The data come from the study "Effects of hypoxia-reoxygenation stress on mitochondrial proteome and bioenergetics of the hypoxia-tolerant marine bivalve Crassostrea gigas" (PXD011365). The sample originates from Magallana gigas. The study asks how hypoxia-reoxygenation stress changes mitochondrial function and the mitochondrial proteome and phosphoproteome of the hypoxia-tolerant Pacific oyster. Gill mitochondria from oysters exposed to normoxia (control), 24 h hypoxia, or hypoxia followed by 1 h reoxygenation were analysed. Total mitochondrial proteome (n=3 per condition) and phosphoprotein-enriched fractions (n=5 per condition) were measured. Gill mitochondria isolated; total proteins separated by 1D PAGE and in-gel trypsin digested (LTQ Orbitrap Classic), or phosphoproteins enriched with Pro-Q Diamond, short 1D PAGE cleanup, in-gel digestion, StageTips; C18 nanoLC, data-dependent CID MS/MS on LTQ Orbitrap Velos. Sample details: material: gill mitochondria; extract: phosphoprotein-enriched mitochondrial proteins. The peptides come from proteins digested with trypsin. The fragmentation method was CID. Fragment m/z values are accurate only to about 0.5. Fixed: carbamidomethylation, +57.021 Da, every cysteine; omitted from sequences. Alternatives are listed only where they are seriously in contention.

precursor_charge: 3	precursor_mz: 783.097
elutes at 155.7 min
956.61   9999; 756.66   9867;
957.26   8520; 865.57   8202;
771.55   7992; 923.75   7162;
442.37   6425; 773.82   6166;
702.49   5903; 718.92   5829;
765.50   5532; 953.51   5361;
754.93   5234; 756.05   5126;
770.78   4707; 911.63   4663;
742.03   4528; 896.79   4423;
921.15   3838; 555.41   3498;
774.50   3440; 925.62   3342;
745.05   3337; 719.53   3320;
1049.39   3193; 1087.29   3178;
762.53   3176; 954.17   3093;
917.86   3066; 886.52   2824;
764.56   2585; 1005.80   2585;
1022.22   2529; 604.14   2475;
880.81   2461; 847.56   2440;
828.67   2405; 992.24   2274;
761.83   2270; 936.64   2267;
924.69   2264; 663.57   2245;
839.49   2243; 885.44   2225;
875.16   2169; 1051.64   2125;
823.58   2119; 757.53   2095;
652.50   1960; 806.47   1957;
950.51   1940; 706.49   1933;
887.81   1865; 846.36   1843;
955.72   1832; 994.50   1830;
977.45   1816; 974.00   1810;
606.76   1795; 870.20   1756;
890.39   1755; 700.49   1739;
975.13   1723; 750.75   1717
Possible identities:
1) VVSLVTALQPMDEVYFLPGLR, probability 0.90
Chemical formula: C109H175N25O30S
Intensity explained: 30%
Bonds covered: 9 of 20
Peak labels:
956.61   9999 n/a; 756.66   9867 n/a;
957.26   8520 n/a; 865.57   8202 y7;
771.55   7992 n/a; 923.75   7162 n/a;
442.37   6425 y4; 773.82   6166 n/a;
702.49   5903 y6; 718.92   5829 y12^2;
765.50   5532 b8-18; 953.51   5361 b17^2;
754.93   5234 n/a; 756.05   5126 n/a;
770.78   4707 n/a; 911.63   4663 b9;
742.03   4528 b14^2; 896.79   4423 n/a;
921.15   3838 n/a; 555.41   3498 y5;
774.50   3440 n/a; 925.62   3342 y16^2;
745.05   3337 n/a; 719.53   3320 n/a;
1049.39   3193 n/a; 1087.29   3178 b20^2;
762.53   3176 n/a; 954.17   3093 n/a;
917.86   3066 n/a; 886.52   2824 n/a;
764.56   2585 n/a; 1005.80   2585 n/a;
1022.22   2529 n/a; 604.14   2475 n/a;
880.81   2461 n/a; 847.56   2440 y7-18;
828.67   2405 n/a; 992.24   2274 n/a;
761.83   2270 n/a; 936.64   2267 n/a;
924.69   2264 n/a; 663.57   2245 n/a;
839.49   2243 y14^2; 885.44   2225 n/a;
875.16   2169 y15^2; 1051.64   2125 n/a;
823.58   2119 b15^2; 757.53   2095 n/a;
652.50   1960 b7-18; 806.47   1957 n/a;
950.51   1940 n/a; 706.49   1933 n/a;
887.81   1865 n/a; 846.36   1843 n/a;
955.72   1832 n/a; 994.50   1830 n/a;
977.45   1816 n/a; 974.00   1810 n/a;
606.76   1795 n/a; 870.20   1756 n/a;
890.39   1755 n/a; 700.49   1739 n/a;
975.13   1723 n/a; 750.75   1717 n/a